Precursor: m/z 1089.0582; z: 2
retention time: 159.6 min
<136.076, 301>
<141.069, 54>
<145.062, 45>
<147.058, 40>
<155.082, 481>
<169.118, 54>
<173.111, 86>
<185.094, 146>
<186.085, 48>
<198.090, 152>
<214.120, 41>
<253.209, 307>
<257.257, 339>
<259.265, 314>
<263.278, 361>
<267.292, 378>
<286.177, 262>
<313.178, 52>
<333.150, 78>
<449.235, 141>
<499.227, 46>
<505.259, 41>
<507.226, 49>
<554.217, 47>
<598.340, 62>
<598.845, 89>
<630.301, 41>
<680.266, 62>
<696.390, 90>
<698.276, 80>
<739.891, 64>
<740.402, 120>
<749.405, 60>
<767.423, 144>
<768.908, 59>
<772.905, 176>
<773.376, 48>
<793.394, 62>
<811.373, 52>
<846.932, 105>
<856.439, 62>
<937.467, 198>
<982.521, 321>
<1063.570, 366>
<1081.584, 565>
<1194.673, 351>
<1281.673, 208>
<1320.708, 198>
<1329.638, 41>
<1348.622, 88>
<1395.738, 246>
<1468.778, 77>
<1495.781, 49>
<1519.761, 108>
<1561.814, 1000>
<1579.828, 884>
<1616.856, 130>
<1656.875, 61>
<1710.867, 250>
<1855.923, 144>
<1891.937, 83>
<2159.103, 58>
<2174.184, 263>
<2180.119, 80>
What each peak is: 1579.83 b13-H2O; 1081.58 b7; 1063.57 b7-H2O; 1194.67 b8; 982.52 b6; 136.08 immonium Y; 286.18 y3; 1710.87 b14-H2O; 1395.74 b11; 1320.71 b10-H2O; 767.42 b4; 449.24 y4; 696.39 b3; 1891.94 b15; 749.41 b4-H2O
First choice: (+304.21)-DLYANTVLSGGTTMYPGI - strong, 90%
Mods: a TMTpro tag on the N-terminus
Formula: C91[13C]7H154N20[15N]2O31S
Monoisotopic mass: 2176.1047 Da
Mass error: -1.3 ppm
Specificity: one end was not made by the enzyme

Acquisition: Material from Cricetulus griseus was analysed. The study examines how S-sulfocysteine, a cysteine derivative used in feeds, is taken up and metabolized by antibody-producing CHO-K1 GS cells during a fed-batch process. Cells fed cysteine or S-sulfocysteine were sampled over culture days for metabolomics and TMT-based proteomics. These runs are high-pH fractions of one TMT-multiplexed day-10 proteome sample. Protein digestion was performed with trypsin. Measured on timsTOF Pro.